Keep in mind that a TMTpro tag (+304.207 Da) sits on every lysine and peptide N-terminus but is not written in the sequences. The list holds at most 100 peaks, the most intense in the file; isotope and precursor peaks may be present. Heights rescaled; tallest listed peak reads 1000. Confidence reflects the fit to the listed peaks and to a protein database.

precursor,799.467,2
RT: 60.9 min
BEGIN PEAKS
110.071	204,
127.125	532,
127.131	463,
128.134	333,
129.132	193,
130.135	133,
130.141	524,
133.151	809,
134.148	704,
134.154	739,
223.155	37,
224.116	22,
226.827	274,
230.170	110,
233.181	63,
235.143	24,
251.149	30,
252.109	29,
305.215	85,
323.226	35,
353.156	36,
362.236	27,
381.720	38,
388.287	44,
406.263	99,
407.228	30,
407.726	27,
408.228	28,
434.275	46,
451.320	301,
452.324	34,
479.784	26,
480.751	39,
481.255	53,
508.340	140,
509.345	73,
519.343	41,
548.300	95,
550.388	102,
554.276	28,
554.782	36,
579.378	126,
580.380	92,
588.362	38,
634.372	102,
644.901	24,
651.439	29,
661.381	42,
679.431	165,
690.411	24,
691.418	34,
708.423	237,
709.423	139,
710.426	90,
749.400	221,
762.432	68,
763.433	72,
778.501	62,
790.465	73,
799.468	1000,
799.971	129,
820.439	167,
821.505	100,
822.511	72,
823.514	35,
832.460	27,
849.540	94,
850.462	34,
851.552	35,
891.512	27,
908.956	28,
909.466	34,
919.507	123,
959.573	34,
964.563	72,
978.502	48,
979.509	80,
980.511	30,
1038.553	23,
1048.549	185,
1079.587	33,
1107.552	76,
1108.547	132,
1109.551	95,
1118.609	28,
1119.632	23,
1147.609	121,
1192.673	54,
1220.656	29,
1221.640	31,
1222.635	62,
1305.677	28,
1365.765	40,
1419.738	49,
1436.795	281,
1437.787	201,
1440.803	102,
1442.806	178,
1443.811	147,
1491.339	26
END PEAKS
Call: TLN[Deamidated]DAVEVK (confident, 99%)
Monoisotopic mass: 1596.9220 Da; Explained intensity: 62%; Bonds covered: 8 of 8; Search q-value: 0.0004; Order not fixed by the main ion series: none
Annotated peaks: y1 (451.320) | y2 (550.388) | y3 (679.431) | y4 (778.501) | y5 (849.540) | y6 (964.563) | y7 (1079.587) | y8 (1192.673) | b1 (406.263) | b2 (519.343) | b3 (634.372) | b4 (749.400) | b5 (820.439) | b6 (919.507) | b7 (1048.549) | b8 (1147.609) | a6 (891.512) | p-H2O(2+) (790.465) | p(2+) (799.468) | cleaved tag (305.215) | reporter (127.125) | reporter (127.131) | reporter (128.134) | reporter (129.132) | reporter (130.135) | reporter (130.141) | reporter (133.151) | reporter (134.148) | reporter (134.154) | y1 13C (452.324) | p(2+) 13C (799.971)

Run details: Digest: trypsin. Recorded on Orbitrap Fusion Lumos.